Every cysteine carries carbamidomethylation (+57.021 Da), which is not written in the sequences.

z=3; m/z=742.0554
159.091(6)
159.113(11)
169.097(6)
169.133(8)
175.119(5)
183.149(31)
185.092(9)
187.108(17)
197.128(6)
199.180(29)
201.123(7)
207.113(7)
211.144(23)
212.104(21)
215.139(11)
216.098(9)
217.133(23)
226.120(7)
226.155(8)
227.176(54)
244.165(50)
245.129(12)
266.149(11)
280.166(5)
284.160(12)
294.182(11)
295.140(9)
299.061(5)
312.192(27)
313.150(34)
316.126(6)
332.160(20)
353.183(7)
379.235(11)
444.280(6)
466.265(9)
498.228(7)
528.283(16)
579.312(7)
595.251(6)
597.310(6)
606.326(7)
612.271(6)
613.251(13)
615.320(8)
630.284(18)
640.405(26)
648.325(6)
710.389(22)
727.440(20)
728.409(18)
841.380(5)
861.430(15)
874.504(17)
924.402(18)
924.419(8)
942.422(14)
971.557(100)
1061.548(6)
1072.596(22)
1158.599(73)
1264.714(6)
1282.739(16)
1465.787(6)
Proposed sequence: VSGGNTNPNTPLTPFSPVSIPK
Estimated confidence: 99%
Molecular formula: C99H158N26O32
Error: -4.1 ppm
Share of listed intensity explained: 64%
Bonds covered: 11 of 21
Protein's organism: Verticillium dahliae
Residues the ladder does not order: V1-S2, G3-N7, P8-N9, P11-L12, P17-V18, S19-I20, P21-K22
Marked peaks:
159.113: a2
169.097: b2-18
169.133: internal-PV-28
183.149: internal-PL-28
185.092: internal-SP
187.108: b2
197.128: internal-PV
201.123: internal-SI
211.144: internal-PL
212.104: internal-NP
215.139: internal-LT
216.098: internal-NT
217.133: internal-PF-28
226.120: b3-18
226.155: y2-18
244.165: y2
245.129: internal-PF
266.149: internal-SPV-18
284.160: internal-SPV
295.140: internal-TNP-18
312.192: y6-17^2+
313.150: internal-TNP
316.126: internal-SGGN
332.160: internal-PFS
444.280: y4
498.228: b6-18
528.283: internal-PFSPV
612.271: b7-18
630.284: b7
640.405: y6
727.440: y7
841.380: b9
874.504: y8
924.419: b10-18
942.422: b10
971.557: y9
1072.596: y10
1282.739: y12

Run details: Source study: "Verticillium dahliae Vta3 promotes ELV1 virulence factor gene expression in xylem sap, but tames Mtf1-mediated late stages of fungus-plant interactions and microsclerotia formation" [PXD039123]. Organism of origin: Verticillium dahliae JR2. Recorded for this sample: strain: JR2; material: mycelium; medium: potato dextrose medium; time: 5 days growth; extract: GFP-Trap pull-down eluate. Peptides were generated by digestion with trypsin. Recorded on Q Exactive HF. The peak lists were processed by MaxQuant, which moves fragments of known charge to their 1+ m/z.